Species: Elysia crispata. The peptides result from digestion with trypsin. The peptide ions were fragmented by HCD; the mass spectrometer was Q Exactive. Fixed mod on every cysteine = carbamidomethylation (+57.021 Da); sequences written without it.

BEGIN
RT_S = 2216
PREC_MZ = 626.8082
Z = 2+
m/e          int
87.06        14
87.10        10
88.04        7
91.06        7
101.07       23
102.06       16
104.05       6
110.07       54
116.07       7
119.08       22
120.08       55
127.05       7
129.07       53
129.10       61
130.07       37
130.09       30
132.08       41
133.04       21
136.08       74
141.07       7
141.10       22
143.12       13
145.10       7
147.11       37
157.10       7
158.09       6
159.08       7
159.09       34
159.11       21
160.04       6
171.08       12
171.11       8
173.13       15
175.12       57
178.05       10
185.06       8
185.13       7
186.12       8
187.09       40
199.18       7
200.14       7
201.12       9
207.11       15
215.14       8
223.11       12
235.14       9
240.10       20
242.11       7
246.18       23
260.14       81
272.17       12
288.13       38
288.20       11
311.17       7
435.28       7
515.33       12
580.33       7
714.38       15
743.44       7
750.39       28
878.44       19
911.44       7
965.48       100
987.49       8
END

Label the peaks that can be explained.
| m/z | ion |
|---|---|
| 175.12 | y(1) +R |
| 288.20 | y(2) +L |
| 435.28 | y(3) +F |
| 750.39 | y(6) +SNN |
| 878.44 | y(7) +Q |
| 965.48 | y(8) +S |
| 288.13 | b(2) +TW |
| 158.09 | y(1)-NH3 |
| 260.14 | a(2) |
| 87.06 | immonium N |
| 101.07 | immonium Q |
| 120.08 | immonium F |
| 159.09 | immonium W |

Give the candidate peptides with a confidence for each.
- TWSQSNNFLR: almost certain, 99%

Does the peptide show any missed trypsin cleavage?
The peptide contains none.

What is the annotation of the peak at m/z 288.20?
Ion: y(2). m/z: 288.20. Corresponds to the last 2 residues (LR), charge 1+.

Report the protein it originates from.
CD109 antigen (RRG08_048616, A0AAE1ADY2), residues 530 to 539.